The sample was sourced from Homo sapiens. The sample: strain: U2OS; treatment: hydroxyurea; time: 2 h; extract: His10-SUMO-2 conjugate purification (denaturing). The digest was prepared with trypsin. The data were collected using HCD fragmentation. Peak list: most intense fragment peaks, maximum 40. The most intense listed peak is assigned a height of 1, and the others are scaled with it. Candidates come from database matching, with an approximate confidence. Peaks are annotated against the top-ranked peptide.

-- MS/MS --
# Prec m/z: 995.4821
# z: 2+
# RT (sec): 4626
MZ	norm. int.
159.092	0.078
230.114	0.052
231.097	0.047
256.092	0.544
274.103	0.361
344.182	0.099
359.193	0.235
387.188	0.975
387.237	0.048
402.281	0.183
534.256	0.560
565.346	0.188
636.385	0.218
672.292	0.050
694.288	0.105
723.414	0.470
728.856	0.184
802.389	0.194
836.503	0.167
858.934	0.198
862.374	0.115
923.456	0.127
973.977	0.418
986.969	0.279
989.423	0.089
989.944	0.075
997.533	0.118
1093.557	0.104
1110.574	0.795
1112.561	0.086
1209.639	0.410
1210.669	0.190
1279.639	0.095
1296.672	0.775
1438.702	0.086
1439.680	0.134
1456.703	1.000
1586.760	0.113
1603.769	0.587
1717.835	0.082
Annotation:
402.281  y3 +RVK
565.346  y4 +Y
636.385  y5 +A
723.414  y6 +S
836.503  y7 +L
1110.574  y9 +NC(+57.02)
1209.639  y10 +V
1296.672  y11 +S
1456.703  y12 +C(+57.02)
728.856  y12^2+
1603.769  y13 +F
802.389  y13^2+
858.934  y14^2+ +L
923.456  y15^2+ +E
274.103  b2 +(+43.01)-TE
387.188  b3 +L
534.256  b4 +F
694.288  b5 +C(+57.02)
1093.557  y9-NH3
1279.639  y11-NH3
1438.702  y12-H2O
1439.680  y12-NH3
1586.760  y13-NH3
256.092  b2-H2O
862.374  b7-H2O
359.193  a3
986.969  prec-NH3^2+
Proposed sequence: (+43.01)-TELFC(+57.02)SVNC(+57.02)LSAYRVK [99%]
Mods: carbamylation on the N-terminus, carbamidomethylation on C5 and carbamidomethylation on C9
Chemical formula: C85H136N24O27S2
Calculated mass: 1988.9448 Da
Share of listed intensity explained: 87%
Cleavages seen: 12 of 15